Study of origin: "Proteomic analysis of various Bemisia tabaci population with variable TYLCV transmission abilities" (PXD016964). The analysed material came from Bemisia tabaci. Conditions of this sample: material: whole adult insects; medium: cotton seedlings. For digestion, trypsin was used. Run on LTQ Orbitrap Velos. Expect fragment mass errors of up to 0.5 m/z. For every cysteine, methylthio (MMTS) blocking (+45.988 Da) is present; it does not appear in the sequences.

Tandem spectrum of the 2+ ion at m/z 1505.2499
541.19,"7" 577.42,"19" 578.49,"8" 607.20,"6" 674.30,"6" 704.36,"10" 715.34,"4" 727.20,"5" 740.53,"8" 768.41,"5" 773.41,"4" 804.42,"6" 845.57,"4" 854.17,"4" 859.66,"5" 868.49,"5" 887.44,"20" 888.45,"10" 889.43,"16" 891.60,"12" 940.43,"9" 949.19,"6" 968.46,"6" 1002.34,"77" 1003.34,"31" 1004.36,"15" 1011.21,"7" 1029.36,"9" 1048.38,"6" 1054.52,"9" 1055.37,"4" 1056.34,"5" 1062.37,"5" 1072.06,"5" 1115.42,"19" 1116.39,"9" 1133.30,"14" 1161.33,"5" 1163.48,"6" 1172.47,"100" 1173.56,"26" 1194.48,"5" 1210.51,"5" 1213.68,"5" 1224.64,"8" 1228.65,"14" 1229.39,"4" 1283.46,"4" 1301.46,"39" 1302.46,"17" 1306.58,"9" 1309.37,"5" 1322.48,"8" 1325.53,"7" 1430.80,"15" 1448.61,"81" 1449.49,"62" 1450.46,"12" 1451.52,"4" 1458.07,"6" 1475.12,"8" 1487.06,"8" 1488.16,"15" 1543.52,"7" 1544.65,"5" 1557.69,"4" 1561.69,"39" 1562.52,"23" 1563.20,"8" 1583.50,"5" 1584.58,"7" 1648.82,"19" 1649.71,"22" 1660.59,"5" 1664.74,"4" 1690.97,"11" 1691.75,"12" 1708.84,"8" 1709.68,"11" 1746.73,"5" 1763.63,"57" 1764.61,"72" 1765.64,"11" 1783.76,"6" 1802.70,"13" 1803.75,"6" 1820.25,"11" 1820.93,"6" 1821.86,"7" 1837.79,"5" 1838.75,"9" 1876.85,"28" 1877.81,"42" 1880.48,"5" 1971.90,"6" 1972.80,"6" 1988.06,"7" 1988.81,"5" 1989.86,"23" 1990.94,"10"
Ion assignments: 577.42 [y(5)]; 740.53 [y(6) +Y]; 887.44 [y(7) +F]; 1002.34 [y(8) +D]; 1172.47 [y(10) +GI]; 1301.46 [y(11) +E]; 1561.69 [y(13) +LF]; 1648.82 [y(14) +S]; 1763.63 [y(15) +D]; 1876.85 [y(16) +I]; 804.42 [b(8)]; 1133.30 [b(11) +SIE]; 1708.84 [b(16)]; 1837.79 [b(17) +E]; 1283.46 [y(11)-H2O]; 1746.73 [y(15)-NH3]; 1988.81 [y(17)-NH3]; 1228.65 [b(12)-H2O]; 1229.39 [b(12)-NH3]; 1820.93 [b(17)-NH3]; 1877.81 [b(18)-NH3]; 1989.86 [b(19)-H2O]; 1115.42 [y(9) or b(11)-H2O]; 1448.61 [y(12) or b(14)]; 578.49 [y(5) M+1]; 888.45 [y(7) M+1]; 1003.34 [y(8) M+1]; 1173.56 [y(10) M+1]; 1302.46 [y(11) M+1]; 1562.52 [y(13) M+1]; 1649.71 [y(14) M+1]; 1764.61 [y(15) M+1]; 1821.86 [b(17)-NH3 M+1]
Rank 1: ILSSSSQTSIEIDSLFEGIDFYTSITR
Posterior probability: 0.99
Modifications: none
Formula: C133H209N31O48
Calculated mass: 3008.4866 Da
Mass error: -0.5 ppm
Organism: Bemisia tabaci